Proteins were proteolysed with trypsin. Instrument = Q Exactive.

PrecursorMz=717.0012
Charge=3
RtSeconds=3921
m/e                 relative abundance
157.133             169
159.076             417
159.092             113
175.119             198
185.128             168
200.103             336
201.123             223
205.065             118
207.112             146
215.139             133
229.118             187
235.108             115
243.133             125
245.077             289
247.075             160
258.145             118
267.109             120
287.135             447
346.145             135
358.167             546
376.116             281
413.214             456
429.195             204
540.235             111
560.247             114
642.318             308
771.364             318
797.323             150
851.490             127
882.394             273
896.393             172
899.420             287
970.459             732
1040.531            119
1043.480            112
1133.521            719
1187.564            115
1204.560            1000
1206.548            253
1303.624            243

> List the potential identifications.
  SAQAIEDMVAYAQETQHEK - firm

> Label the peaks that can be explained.
157.133 -> internal AI-CO | 159.076 -> b2+ | 185.128 -> internal AI | 200.103 -> internal AQ | 207.112 -> y3++ | 215.139 -> internal IE-CO | 235.108 -> internal AY | 243.133 -> internal IE | 245.077 -> internal ED | 247.075 -> internal DM | 258.145 -> y2-H2O+ | 267.109 -> internal HE | 287.135 -> b3+ | 346.145 -> internal DMV | 358.167 -> b4+ | 376.116 -> internal EDM | 413.214 -> y3+ | 429.195 -> internal AIED | 642.318 -> y5+ | 771.364 -> y6+ | 882.394 -> y7-NH3+ | 899.420 -> y7+ | 970.459 -> y8+ | 1133.521 -> y9+ | 1204.560 -> y10+ | 1303.624 -> y11+

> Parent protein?
26S proteasome non-ATPase regulatory subunit 1/RPN2 N-terminal domain-containing protein (DPMN_138149, A0A9D4G390), residues 541 to 559.